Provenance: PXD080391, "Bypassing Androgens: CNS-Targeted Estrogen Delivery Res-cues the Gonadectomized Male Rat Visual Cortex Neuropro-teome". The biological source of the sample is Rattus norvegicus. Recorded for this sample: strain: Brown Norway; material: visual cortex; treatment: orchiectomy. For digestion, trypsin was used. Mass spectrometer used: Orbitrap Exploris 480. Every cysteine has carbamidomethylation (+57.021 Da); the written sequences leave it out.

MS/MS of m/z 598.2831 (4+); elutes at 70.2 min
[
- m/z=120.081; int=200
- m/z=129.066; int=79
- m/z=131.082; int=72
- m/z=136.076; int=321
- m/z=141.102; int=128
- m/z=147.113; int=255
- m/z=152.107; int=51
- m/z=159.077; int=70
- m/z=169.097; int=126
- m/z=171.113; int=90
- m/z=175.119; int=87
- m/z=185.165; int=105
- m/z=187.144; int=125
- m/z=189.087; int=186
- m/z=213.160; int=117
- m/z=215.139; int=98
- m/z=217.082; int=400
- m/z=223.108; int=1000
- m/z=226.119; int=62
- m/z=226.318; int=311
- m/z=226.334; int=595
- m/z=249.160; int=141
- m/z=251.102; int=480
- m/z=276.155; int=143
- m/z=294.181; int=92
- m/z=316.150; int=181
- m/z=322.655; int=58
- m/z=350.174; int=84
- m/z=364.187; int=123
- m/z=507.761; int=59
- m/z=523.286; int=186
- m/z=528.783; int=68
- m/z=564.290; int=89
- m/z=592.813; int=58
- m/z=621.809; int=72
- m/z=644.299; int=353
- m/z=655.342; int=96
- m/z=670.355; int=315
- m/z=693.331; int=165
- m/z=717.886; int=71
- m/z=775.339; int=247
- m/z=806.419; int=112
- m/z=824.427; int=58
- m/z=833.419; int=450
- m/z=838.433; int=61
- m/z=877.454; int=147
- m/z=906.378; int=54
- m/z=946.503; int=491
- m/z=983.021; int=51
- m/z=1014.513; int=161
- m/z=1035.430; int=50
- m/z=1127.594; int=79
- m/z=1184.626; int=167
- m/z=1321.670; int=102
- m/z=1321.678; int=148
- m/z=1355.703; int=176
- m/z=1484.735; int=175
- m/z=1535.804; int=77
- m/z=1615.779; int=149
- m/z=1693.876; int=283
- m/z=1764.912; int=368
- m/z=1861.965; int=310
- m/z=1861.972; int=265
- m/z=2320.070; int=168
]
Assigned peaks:
147.11: y1 +K
276.16: y2 +E
621.81: y10++
1355.70: y11 +L
1484.74: y12 +E
1615.78: y13 +M
159.08: b2 +AS
644.30: b6
322.66: b6++
775.34: b7 +M
906.38: b8 +M
1035.43: b9 +E
131.08: a2
364.19: int SYI
120.08: imm. F
136.08: imm. Y
Sequence: ASERAEMMELNDRFASYIEK
Match probability: 90%
Mods: none
Chemical formula: C101H160N28O35S2
Monoisotopic mass: 2389.1042 Da
Intensity explained: 22%
Protein match: Glial fibrillary acidic protein (Gfap, P47819)
Protein positions: 65-84
Taxon: Rattus norvegicus
Measured neutral mass: 2389.103 Da
Order taken from the database: A1-S2, E3-E6, N11-I18
Apparently also in the isolation window: TDVLTPAGTTIHGLHALEQGGFR (4+, m/z 598.57): y1 175.12, b2 217.08, b3 316.15, y5 564.29, y6 693.33, y7 806.42, y8 877.45, y9 1014.51, y10 1127.59, y12 1321.68, y14 1535.80, y16 1693.88, y17 1764.91, y18 1861.97